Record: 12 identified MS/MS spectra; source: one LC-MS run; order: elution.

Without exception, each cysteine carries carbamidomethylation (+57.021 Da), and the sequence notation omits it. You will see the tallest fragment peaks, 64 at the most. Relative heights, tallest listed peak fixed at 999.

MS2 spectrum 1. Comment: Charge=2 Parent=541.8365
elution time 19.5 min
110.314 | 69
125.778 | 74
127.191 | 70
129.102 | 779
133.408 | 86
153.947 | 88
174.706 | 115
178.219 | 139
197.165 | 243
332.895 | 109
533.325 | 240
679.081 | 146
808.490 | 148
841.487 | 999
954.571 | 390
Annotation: 129.102 is y1-H2O; 533.325 is precursor-NH3^2; 808.490 is b7; 841.487 is y7; 954.571 is y8
Top candidate: KILARPEQK (0.90)
PTMs: none | Elemental formula: C48H87N15O13 | Calculated monoisotopic mass: 1081.6608 Da | Precursor mass error: -2.2 ppm | Cleavages seen: 3 of 8 | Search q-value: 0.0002 | Neutral mass: 1081.658 Da

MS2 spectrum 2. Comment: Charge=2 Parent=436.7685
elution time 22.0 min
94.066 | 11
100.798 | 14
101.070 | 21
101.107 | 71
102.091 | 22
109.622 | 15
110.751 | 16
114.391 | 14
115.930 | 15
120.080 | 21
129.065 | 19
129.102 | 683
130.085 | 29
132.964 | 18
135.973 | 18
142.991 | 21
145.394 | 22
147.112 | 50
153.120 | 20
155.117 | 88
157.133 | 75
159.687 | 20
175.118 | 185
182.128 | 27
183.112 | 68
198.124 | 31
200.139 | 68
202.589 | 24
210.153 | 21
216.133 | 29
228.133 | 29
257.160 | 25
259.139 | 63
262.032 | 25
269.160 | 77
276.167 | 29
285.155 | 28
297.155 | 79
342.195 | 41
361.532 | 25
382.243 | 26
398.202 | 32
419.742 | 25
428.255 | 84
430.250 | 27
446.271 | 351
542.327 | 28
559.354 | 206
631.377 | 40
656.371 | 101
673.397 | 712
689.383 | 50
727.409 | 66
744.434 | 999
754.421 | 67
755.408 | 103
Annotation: 101.107 is a1; 175.118 is y1; 182.128 is b2-H2O; 183.112 is b2-NH3; 200.139 is b2; 228.133 is internal-NL; 259.139 is y2-NH3; 276.167 is y2; 285.155 is internal-NLG; 297.155 is b3-NH3; 428.255 is precursor-NH3^2; 446.271 is y4; 542.327 is y5-NH3; 559.354 is y5; 656.371 is y6-NH3; 673.397 is y6; 727.409 is y7-NH3; 744.434 is y7
Top candidate: KANLGLTR (0.99)
PTMs: none | Elemental formula: C37H69N13O11 | Calculated monoisotopic mass: 871.5240 Da | Precursor mass error: -1.7 ppm | Cleavages seen: 6 of 7 | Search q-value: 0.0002 | Neutral mass: 871.522 Da

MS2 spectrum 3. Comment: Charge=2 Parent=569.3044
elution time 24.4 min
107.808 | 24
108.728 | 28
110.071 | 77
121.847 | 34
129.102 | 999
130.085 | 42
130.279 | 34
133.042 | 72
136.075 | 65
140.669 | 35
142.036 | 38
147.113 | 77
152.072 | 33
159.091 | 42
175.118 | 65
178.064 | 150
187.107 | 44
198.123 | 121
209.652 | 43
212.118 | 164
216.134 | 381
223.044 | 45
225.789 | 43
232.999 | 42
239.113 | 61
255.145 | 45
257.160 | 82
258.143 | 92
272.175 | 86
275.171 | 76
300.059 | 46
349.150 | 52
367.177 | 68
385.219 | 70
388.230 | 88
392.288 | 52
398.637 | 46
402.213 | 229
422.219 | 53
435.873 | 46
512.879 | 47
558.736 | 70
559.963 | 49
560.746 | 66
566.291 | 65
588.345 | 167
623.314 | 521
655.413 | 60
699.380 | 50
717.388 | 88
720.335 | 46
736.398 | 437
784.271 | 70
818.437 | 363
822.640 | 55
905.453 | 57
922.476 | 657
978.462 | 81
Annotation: 129.102 is y1-H2O; 130.085 is y1-NH3; 136.075 is immonium Y; 147.113 is y1; 159.091 is immonium W; 198.123 is b2-H2O; 216.134 is b2; 257.160 is y2-H2O; 258.143 is y2-NH3; 275.171 is y2; 349.150 is internal-GYQ; 385.219 is y3-H2O; 402.213 is b3; 566.291 is y4; 623.314 is y5; 736.398 is y6; 905.453 is y7-NH3; 922.476 is y7
Top candidate: SKWLGYQQK (0.99)
PTMs: none | Elemental formula: C53H80N14O14 | Calculated monoisotopic mass: 1136.5978 Da | Precursor mass error: -3.2 ppm | Cleavages seen: 6 of 8 | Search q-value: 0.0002 | Neutral mass: 1136.594 Da
Apparently also in the isolation window: CCTESLVNR, charge 2, m/z 569.75; its peaks: 175.118 is y1; 388.230 is y3; 588.345 is y5; 717.388 is y6; 818.437 is y7; 978.462 is y8

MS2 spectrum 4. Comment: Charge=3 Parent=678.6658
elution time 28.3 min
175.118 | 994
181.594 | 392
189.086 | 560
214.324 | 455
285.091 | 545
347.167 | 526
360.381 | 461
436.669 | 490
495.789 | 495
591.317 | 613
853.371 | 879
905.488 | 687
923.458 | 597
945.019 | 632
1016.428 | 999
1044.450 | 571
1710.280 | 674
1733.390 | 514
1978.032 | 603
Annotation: 175.118 is y1; 189.086 is b2; 591.317 is b5; 853.371 is y6; 905.488 is b8; 923.458 is y14^2; 1016.428 is y7
Top candidate: STVFREGKIYEQEYER (0.90)
PTMs: none | Elemental formula: C90H136N24O30 | Calculated monoisotopic mass: 2032.9854 Da | Precursor mass error: -4.8 ppm | Cleavages seen: 6 of 15 | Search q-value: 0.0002 | Neutral mass: 2032.976 Da

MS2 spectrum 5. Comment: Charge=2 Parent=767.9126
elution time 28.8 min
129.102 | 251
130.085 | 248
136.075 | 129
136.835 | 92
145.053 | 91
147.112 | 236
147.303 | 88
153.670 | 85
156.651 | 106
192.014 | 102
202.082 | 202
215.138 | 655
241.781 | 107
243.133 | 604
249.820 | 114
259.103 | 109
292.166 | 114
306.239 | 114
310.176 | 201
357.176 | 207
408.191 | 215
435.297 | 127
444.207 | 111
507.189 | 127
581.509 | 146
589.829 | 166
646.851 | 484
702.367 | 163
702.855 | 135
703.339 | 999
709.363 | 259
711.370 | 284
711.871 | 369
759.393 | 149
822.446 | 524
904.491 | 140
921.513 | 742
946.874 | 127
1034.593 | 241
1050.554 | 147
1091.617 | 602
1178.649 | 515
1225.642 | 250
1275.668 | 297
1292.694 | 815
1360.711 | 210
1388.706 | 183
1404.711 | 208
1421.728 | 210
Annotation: 129.102 is y1-H2O; 130.085 is y1-NH3; 136.075 is immonium Y; 147.112 is y1; 202.082 is internal-NS; 215.138 is a2; 243.133 is b2; 259.103 is internal-NSG; 292.166 is y2-H2O; 310.176 is y2; 357.176 is b3; 444.207 is b4; 589.829 is y10^2; 646.851 is y11^2; 702.367 is y12-H2O^2; 702.855 is y12-NH3^2; 709.363 is y5; 711.370 is y12^2; 711.871 is y12^2 isotope; 759.393 is precursor-NH3^2; 822.446 is y6; 904.491 is y7-NH3; 921.513 is y7; 1034.593 is y8; 1091.617 is y9; 1178.649 is y10; 1225.642 is b11; 1275.668 is y11-NH3; 1292.694 is y11; 1360.711 is a12; 1388.706 is b12; 1404.711 is y12-NH3; 1421.728 is y12
Top candidate: IENSGLVLRENYK (0.99)
PTMs: none | Elemental formula: C67H111N19O22 | Calculated monoisotopic mass: 1533.8151 Da | Precursor mass error: -2.9 ppm | Cleavages seen: 10 of 12 | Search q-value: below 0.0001 | Neutral mass: 1533.811 Da

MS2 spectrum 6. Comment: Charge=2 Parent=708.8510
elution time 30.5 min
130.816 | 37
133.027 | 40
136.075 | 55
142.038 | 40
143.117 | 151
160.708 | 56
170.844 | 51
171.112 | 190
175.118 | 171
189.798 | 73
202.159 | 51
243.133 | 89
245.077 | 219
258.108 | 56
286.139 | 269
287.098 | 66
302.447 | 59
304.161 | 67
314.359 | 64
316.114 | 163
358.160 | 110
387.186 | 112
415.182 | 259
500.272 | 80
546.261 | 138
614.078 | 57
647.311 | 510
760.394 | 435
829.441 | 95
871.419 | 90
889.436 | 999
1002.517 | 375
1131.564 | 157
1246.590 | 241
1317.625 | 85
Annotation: 143.117 is a2; 171.112 is b2; 175.118 is y1; 243.133 is internal-EI; 245.077 is internal-DE; 258.108 is internal-QE; 286.139 is b3; 304.161 is y2; 316.114 is internal-ADE; 358.160 is internal-DEI; 387.186 is a4; 415.182 is b4; 546.261 is y4; 647.311 is y5; 760.394 is y6; 871.419 is y7-H2O; 889.436 is y7; 1002.517 is y8; 1131.564 is y9; 1246.590 is y10; 1317.625 is y11
Top candidate: VADEIEITNQER (0.99)
PTMs: none | Elemental formula: C58H97N17O24 | Calculated monoisotopic mass: 1415.6892 Da | Precursor mass error: -1.3 ppm | Cleavages seen: 10 of 11 | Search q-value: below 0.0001 | Neutral mass: 1415.687 Da

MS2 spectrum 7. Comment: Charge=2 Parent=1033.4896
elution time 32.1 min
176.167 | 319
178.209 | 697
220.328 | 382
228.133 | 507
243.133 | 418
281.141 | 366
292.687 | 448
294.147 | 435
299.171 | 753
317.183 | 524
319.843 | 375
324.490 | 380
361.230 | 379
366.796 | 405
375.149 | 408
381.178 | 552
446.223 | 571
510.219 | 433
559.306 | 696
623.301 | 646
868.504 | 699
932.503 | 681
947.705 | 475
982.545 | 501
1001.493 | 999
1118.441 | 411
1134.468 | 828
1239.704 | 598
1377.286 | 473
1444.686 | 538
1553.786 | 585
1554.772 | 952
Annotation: 294.147 is y2; 375.149 is b4; 381.178 is y3; 446.223 is y4-CH4SO; 510.219 is y4; 559.306 is y5-CH4SO; 623.301 is y5; 868.504 is y8-CH4SO; 932.503 is y8; 982.545 is y9-CH4SO; 1001.493 is precursor-CH4SO^2; 1134.468 is b10
Top candidate: TGDTLCDEKNPIVLESM[+15.9949]K (0.90)
PTMs: oxidation on M17 | Elemental formula: C85H144N22O33S2 | Calculated monoisotopic mass: 2064.9708 Da | Precursor mass error: -3.0 ppm | Cleavages seen: 6 of 17 | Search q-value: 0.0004 | Neutral mass: 2064.965 Da

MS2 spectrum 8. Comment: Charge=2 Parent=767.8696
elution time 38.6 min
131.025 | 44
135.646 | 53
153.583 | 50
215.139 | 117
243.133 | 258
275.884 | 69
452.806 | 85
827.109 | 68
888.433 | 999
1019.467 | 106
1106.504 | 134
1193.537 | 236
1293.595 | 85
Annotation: 215.139 is a2; 243.133 is b2; 888.433 is y8; 1019.467 is y9; 1106.504 is y10; 1193.537 is y11
Top candidate: LEVSSMPSMNLNGR (0.90)
PTMs: none | Elemental formula: C62H107N19O22S2 | Calculated monoisotopic mass: 1533.7279 Da | Precursor mass error: -2.1 ppm | Cleavages seen: 5 of 13 | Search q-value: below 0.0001 | Neutral mass: 1533.725 Da

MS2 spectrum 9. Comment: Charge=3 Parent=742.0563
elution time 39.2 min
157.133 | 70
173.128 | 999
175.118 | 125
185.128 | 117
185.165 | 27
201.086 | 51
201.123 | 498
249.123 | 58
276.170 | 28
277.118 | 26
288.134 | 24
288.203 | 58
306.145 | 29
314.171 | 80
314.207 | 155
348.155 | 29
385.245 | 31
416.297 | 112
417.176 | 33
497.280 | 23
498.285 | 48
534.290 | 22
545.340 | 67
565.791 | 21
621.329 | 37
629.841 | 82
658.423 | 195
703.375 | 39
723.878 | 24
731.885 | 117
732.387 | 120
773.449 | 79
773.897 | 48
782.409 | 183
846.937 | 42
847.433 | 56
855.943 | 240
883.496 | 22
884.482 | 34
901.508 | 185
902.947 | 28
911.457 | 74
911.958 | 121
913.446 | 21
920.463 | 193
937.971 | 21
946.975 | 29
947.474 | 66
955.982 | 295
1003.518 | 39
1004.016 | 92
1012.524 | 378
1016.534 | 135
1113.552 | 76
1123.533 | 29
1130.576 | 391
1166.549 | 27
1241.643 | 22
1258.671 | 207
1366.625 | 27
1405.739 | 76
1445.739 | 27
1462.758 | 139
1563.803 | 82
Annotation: 157.133 is internal-LA-CO; 173.128 is a2; 175.118 is y1; 185.128 is internal-LA; 201.086 is internal-AE; 201.123 is b2; 249.123 is internal-FT; 276.170 is internal-FK; 277.118 is internal-EF; 288.134 is internal-FTG-H2O; 288.203 is y2; 306.145 is internal-FTG; 314.171 is internal-LAE; 314.207 is b3; 348.155 is internal-AEF; 385.245 is b4; 416.297 is y3; 545.340 is y4; 565.791 is y9^2; 621.329 is y10-NH3^2; 629.841 is y10^2; 658.423 is y5; 703.375 is y11^2; 731.885 is y12^2; 732.387 is y12^2 isotope; 773.449 is y6; 773.897 is y13-NH3^2; 782.409 is y13^2; 846.937 is y14-H2O^2; 847.433 is y14-NH3^2; 855.943 is y14^2; 883.496 is y7-H2O; 884.482 is y7-NH3; 901.508 is y7; 911.457 is y15-H2O^2; 911.958 is y15-NH3^2; 920.463 is y15^2; 946.975 is y16-H2O^2; 947.474 is y16-NH3^2; 955.982 is y16^2; 1003.518 is y17-H2O^2; 1004.016 is y17-NH3^2; 1012.524 is y17^2; 1016.534 is y8; 1113.552 is y9-NH3; 1130.576 is y9; 1241.643 is y10-NH3; 1258.671 is y10; 1405.739 is y11; 1445.739 is y12-NH3; 1462.758 is y12; 1563.803 is y13
Top candidate: TVLAEFTGFKNDQDLEKLR (0.99)
PTMs: none | Elemental formula: C99H158N26O32 | Calculated monoisotopic mass: 2223.1535 Da | Precursor mass error: -2.9 ppm | Cleavages seen: 17 of 18 | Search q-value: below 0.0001 | Neutral mass: 2223.147 Da

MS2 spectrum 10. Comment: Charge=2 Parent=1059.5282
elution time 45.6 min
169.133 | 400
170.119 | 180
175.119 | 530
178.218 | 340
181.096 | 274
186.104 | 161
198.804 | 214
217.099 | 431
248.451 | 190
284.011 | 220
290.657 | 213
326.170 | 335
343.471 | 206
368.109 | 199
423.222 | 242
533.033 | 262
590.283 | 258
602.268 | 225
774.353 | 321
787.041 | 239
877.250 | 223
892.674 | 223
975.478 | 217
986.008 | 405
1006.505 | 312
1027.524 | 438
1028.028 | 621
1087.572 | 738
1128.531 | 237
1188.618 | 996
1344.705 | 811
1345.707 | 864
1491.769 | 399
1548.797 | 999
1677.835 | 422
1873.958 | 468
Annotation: 175.119 is y1; 181.096 is b2-CH4SO; 217.099 is a2; 326.170 is internal-PVE; 423.222 is internal-PPVE; 774.353 is b7; 986.008 is y19^2; 1027.524 is precursor-CH4SO^2; 1028.028 is precursor-CH4SO^2 isotope; 1087.572 is y10; 1188.618 is y11; 1344.705 is y13; 1345.707 is y13 isotope; 1491.769 is y14; 1548.797 is y15; 1677.835 is y16; 1873.958 is y18
Top candidate: M[+15.9949]PPVEGFGVTSGAEIVLQDR (0.90)
PTMs: oxidation on M1 | Elemental formula: C92H148N24O31S | Calculated monoisotopic mass: 2117.0463 Da | Precursor mass error: -2.1 ppm | Cleavages seen: 9 of 19 | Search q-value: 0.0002 | Neutral mass: 2117.042 Da

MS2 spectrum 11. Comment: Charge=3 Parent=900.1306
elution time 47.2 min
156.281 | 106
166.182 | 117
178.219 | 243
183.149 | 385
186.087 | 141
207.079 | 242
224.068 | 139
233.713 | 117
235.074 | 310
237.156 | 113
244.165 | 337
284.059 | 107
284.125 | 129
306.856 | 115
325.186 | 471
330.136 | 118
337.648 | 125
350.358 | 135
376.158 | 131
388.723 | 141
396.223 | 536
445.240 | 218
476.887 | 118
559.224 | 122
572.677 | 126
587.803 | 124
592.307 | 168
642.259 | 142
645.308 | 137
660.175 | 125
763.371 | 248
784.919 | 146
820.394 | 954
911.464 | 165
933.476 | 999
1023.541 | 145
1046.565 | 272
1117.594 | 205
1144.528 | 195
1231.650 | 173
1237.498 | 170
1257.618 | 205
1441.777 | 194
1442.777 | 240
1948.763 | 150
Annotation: 186.087 is internal-NA; 207.079 is a2; 235.074 is b2; 244.165 is y2; 284.125 is internal-PAD; 325.186 is internal-NIP; 376.158 is internal-GGNF; 396.223 is internal-PINA; 445.240 is y4; 592.307 is y5; 642.259 is b7-H2O; 763.371 is y7; 820.394 is y8; 933.476 is y9; 1046.565 is y10; 1117.594 is y11; 1144.528 is b11; 1231.650 is y12; 1257.618 is b12; 1441.777 is y14; 1442.777 is y14 isotope
Top candidate: M[+15.9949]SPADAAKLENIPINAIIGGNFSNPK (0.90)
PTMs: oxidation on M1 | Elemental formula: C118H192N32O38S | Calculated monoisotopic mass: 2697.3796 Da | Precursor mass error: -3.6 ppm | Cleavages seen: 12 of 25 | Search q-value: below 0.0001 | Neutral mass: 2697.370 Da

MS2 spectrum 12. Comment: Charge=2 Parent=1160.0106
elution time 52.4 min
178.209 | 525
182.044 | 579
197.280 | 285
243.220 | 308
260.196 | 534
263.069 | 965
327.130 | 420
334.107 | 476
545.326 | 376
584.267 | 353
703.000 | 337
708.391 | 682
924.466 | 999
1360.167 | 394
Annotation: 260.196 is y2; 263.069 is b2; 327.130 is internal-PND; 334.107 is b3; 545.326 is y5; 708.391 is y6; 924.466 is y8
Top candidate: DM[+15.9949]ANPNDNFFNVSEYGLDLK (0.90)
PTMs: oxidation on M2 | Elemental formula: C101H147N25O36S | Calculated monoisotopic mass: 2318.0161 Da | Precursor mass error: -4.1 ppm | Cleavages seen: 6 of 19 | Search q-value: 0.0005 | Neutral mass: 2318.007 Da

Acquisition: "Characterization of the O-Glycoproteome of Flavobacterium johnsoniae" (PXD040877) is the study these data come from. Sample species: Flavobacterium johnsoniae UW101. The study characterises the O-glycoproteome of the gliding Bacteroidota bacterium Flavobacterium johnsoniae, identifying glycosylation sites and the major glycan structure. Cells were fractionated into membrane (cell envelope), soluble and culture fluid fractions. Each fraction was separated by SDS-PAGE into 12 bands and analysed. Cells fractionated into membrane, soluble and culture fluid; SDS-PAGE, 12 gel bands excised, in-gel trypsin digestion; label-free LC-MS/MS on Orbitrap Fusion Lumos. Sample conditions: strain: UW101; extract: SDS-PAGE gel bands, trypsin digest. The proteins had been digested by trypsin. Acquisition was done on Orbitrap Fusion Lumos.